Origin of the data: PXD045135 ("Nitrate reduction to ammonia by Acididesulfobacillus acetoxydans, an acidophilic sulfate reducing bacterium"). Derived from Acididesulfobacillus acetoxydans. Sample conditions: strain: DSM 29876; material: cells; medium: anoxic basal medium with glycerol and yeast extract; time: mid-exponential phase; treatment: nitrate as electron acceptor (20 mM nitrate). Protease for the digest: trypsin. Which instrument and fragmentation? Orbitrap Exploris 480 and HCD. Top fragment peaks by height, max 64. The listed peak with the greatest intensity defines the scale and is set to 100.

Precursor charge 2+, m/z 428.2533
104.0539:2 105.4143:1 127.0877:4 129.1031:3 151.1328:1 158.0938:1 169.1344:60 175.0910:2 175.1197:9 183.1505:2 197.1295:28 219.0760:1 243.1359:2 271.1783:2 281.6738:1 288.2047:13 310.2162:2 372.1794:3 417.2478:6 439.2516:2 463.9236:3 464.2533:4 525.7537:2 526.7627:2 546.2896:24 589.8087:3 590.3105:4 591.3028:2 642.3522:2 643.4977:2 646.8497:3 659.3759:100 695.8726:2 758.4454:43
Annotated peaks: y1-17 at 158.0938, a2 at 169.1344, y1 at 175.1197, b2 at 197.1295, internal IE at 243.1359, y2-17 at 271.1783, y2 at 288.2047, b3 at 310.2162, internal IEE at 372.1794, y3 at 417.2478, y4 at 546.2896, y5-17 at 642.3522, y5 at 659.3759, y6 at 758.4454
ID: PVIEELR [almost certain]
Mods: none
Chemical formula: C38H66N10O12
Error: +6.9 ppm
Intensity explained: 87%
Cleavages seen: 6 of 6
Residues whose order the peaks leave open: none